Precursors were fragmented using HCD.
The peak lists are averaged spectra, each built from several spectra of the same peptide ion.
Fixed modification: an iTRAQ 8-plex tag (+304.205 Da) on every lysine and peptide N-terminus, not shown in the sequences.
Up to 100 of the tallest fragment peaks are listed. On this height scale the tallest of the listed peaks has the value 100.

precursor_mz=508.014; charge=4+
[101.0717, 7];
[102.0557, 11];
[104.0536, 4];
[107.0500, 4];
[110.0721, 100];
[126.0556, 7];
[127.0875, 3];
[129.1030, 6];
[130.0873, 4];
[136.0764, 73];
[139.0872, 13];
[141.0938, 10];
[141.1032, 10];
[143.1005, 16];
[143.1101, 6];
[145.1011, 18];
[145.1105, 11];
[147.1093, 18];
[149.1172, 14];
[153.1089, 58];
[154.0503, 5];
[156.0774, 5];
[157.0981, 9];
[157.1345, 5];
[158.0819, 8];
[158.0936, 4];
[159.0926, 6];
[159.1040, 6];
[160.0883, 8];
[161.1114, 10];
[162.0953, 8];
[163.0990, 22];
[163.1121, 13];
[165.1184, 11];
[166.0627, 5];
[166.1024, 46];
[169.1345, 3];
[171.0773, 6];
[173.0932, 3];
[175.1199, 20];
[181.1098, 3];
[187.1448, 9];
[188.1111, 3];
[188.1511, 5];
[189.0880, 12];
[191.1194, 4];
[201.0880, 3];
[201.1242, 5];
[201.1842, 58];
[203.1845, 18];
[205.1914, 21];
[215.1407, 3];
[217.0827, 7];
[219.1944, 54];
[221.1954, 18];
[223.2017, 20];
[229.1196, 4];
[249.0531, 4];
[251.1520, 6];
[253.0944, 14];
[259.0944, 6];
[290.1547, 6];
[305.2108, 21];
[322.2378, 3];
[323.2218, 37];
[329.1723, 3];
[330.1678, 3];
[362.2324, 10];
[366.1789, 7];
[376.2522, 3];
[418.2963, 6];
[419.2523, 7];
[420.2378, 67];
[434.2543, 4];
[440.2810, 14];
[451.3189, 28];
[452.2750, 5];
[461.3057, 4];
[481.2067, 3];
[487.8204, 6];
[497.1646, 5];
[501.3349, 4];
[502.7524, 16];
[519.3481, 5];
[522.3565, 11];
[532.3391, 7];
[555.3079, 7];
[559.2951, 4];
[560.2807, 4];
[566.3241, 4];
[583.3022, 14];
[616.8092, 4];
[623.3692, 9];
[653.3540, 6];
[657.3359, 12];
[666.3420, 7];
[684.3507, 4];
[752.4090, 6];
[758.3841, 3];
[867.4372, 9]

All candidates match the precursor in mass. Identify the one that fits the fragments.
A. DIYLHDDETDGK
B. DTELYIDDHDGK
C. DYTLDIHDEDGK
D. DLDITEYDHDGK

Option: C; peptide: DYTLDIHDEDGK. Matching b and y ions: 3 for A, 3 for B, 10 for C and 3 for D.

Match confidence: 99%
Explained peaks:
110.0721	Imm-H
136.0764	Imm-Y
420.2378	b1
451.3189	y1
305.2108	intact tag
502.7524	y6^2+
583.3022	b2
102.0557	Imm-E
623.3692	y3
867.4372	y5
555.3079	a2
366.1789	int. DIH
666.3420	b3-H2O
752.4090	y4
497.1646	int. HDED
684.3507	b3
616.8092	y8^2+
559.2951	y7^2+
481.2067	int. DIHD
330.1678	int. TLD